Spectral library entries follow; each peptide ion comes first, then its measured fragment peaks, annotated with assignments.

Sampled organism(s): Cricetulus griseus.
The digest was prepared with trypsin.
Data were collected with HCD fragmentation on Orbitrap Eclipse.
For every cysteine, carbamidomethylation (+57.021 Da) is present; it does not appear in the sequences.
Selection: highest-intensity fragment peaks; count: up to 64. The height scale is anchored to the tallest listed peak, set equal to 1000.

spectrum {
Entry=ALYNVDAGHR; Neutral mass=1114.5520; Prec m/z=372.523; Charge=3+
(120.081,782); (120.091,75); (129.102,352); (130.086,86)
(136.075,861) immonium Y; (143.081,550); (143.117,763); (147.113,113)
(157.133,772) a2; (171.112,134); (173.055,80); (173.091,81)
(173.128,347); (175.118,579) y1; (183.149,73); (185.128,189) b2
(186.124,193); (201.086,101); (201.123,90); (213.134,487)
(229.156,73); (233.093,101); (246.155,235); (249.161,83)
(261.087,128); (261.155,162); (272.125,137); (278.111,261)
(285.009,228); (286.009,508); (286.667,237); (287.008,194)
(288.203,319); (297.661,85); (312.178,76) y2; (315.178,498)
(320.171,78); (336.707,87); (355.068,429); (355.172,87)
(356.069,1000); (357.068,562); (359.238,396); (363.686,174)
(369.199,138) y3; (384.691,78) y7^2; (425.261,700); (440.236,371) y4
(445.277,141); (472.324,383); (501.282,86); (555.262,487) y5
(556.287,101); (572.325,199); (574.319,534); (575.334,126)
(583.349,82); (601.364,754); (617.376,157); (630.349,108)
(654.330,325) y6; (672.405,181); (768.372,208) y7; (779.338,86)
}
Chance of being right: 0.99

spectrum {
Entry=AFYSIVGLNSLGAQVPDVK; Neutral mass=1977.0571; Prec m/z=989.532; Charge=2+
(159.091,133); (174.161,110); (183.149,89); (186.087,84)
(186.125,83); (199.180,103); (201.123,117) int(SI); (213.087,76) int(PD)
(213.160,115) int(IV); (215.139,139); (219.113,171) b2; (227.103,113)
(232.140,144); (242.150,79) int(LGA); (246.181,258) y2; (254.149,126)
(299.172,135) int(AQV); (312.154,125) int(VPD); (346.175,122); (353.215,101)
(374.154,167); (382.174,130) b3; (401.215,122); (410.201,130)
(417.520,82); (444.218,118); (451.196,369) b4-H2O; (458.260,1000) y4
(469.209,162) b4; (557.325,221) y5; (564.281,263) b5-H2O; (655.331,100)
(710.391,116); (813.445,265) y8; (823.442,131); (840.452,137)
(842.960,111); (860.423,96); (900.465,99); (918.483,90)
(922.457,104); (971.491,107); (1013.560,250) y10; (1037.494,158)
(1044.016,136); (1099.571,117); (1108.042,136); (1110.572,132) y11-NH3
(1127.600,352) y11; (1128.585,97); (1136.562,145); (1157.600,170)
(1178.594,144); (1184.616,116); (1185.638,95); (1214.137,250)
(1235.627,86); (1240.693,181) y12; (1249.651,217); (1270.668,210)
(1297.713,769) y13; (1348.680,180); (1363.199,176); (1396.781,510) y14
}
Chance of being right: 0.99